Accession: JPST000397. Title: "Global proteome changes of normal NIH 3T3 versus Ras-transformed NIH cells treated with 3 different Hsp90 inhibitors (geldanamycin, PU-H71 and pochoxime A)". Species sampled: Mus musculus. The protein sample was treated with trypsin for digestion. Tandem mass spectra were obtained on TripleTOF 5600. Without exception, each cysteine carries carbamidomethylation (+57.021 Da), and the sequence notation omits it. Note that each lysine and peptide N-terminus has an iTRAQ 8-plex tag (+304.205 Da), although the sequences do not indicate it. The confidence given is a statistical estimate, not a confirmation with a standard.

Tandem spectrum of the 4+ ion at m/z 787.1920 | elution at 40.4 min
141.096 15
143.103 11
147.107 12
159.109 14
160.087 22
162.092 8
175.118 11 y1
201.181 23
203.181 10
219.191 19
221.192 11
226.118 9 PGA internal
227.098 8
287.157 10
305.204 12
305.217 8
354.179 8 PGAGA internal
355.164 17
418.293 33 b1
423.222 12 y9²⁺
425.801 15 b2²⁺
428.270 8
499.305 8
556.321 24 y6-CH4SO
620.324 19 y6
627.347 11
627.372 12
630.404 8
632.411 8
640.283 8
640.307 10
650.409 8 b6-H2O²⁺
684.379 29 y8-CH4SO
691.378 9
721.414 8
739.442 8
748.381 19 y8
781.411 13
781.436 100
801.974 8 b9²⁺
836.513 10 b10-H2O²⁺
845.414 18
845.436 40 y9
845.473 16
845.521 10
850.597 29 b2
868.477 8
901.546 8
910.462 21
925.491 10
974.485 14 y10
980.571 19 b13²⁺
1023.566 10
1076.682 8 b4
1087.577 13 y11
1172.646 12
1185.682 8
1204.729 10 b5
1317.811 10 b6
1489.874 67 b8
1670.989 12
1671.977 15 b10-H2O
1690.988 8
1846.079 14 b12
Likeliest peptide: LKPEQLGDISVGNVLEPGAGAVM(+15.99)AR, 0.99
Modified residues: oxidation on M23
Elemental formula: C123[13C]14H233N37[15N]2O42S
Mass error: -1.2 ppm
Bond coverage: 15 of 24
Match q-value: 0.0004
Protein match: 3-ketoacyl-CoA thiolase A, peroxisomal (Acaa1a, Q921H8)
Protein positions: 78-102
Organism: Mus musculus
Neutral mass: 3144.739 Da